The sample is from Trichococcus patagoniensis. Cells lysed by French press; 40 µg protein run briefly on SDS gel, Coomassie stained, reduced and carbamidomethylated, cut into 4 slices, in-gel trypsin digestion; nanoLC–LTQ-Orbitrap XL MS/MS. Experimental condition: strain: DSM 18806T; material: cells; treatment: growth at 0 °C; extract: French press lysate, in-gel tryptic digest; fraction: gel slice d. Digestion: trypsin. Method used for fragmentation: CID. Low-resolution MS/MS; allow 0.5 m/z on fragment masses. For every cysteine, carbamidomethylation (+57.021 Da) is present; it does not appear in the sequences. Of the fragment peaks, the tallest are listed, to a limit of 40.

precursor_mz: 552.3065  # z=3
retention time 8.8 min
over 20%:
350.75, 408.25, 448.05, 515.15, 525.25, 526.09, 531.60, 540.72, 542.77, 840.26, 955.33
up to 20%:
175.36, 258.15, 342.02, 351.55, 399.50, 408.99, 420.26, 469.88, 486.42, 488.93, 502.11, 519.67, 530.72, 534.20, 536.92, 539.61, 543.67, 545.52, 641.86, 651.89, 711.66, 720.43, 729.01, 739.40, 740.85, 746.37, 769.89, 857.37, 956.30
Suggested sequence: VVDSRPADDGKAIRR (probable, 90%)
PTMs: none
Chemical formula: C68H119N25O23
Explained intensity: 50%
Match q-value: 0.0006
Source protein: Transcriptional repressor NrdR (nrdR, A0A2T5IQZ1)
Protein positions: 13-27
Taxon: Trichococcus patagoniensis
Precursor neutral mass: 1653.898 Da
Order not fixed by the main ion series: S4-D8, G10-K11, A12-R14
Interpreted peaks:
y12^3+ 448.05
y6^2+ 350.75
y7^2+ 408.25
b8 840.26
b9 955.33
y10-18^2+ 540.72
y4 515.15
b9 isotope 956.30
y13^2+ 729.01
b14^2+ 740.85
y13^3+ 486.42
y4^2+ 258.15